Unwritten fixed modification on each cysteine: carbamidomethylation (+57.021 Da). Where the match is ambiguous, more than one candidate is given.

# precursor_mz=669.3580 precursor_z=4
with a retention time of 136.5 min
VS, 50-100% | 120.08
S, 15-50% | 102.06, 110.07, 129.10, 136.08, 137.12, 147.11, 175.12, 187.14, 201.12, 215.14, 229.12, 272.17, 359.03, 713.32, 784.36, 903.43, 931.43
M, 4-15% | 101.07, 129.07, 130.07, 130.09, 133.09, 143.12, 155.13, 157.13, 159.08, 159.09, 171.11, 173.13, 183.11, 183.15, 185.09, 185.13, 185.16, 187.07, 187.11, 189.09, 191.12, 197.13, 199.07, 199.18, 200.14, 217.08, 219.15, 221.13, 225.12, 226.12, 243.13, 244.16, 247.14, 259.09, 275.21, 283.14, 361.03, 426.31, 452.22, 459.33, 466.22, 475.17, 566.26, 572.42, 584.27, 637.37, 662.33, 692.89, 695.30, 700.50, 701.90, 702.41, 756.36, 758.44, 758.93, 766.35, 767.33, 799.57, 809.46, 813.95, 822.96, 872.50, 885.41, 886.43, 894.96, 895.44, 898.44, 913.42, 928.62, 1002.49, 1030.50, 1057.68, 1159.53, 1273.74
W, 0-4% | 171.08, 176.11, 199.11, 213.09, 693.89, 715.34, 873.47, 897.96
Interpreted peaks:
  147.11 y1
  275.21 y2
  459.33 y4
  572.42 y5
  700.50 y6
  799.57 y7
  928.62 y8
  1057.68 y9
  1273.74 y11
  637.37 y11++
  701.90 y12++
  758.44 y13++
  822.96 y14++
  872.50 y15++
  187.07 b2
  584.27 b6
  713.32 b7
  784.36 b8
  931.43 b9
  466.22 b9++
  1030.50 b10
  1159.53 b11
  129.10 y1-H2O
  130.09 y1-NH3
  692.89 y12-H2O++
  813.95 y14-H2O++
  566.26 b6-H2O
  695.30 b7-H2O
  766.35 b8-H2O
  767.33 b8-NH3
  913.42 b9-H2O
  102.06 a1
  159.08 a2
  756.36 a8
  903.43 a9
  426.31 int(KLAL)
  475.17 int(ESEE)
  120.08 Imm-F
Possible identities:
#1 EGRPSGEAFVELESEEEVKLALKK	confident, 99%
PTMs: none | Molecular formula: C117H192N30O41 | Theoretical neutral mass: 2673.3861 Da | Share of listed intensity explained: 47% | Source protein: Heterogeneous nuclear ribonucleoprotein H2 (HNRNPH2, P55795)

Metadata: This sample is of Homo sapiens origin. Recorded for this sample: material: breast tumour tissue (FFPE) spiked with super-SILAC mix. Enzymatic digestion was performed using trypsin. Fragmentation type: HCD.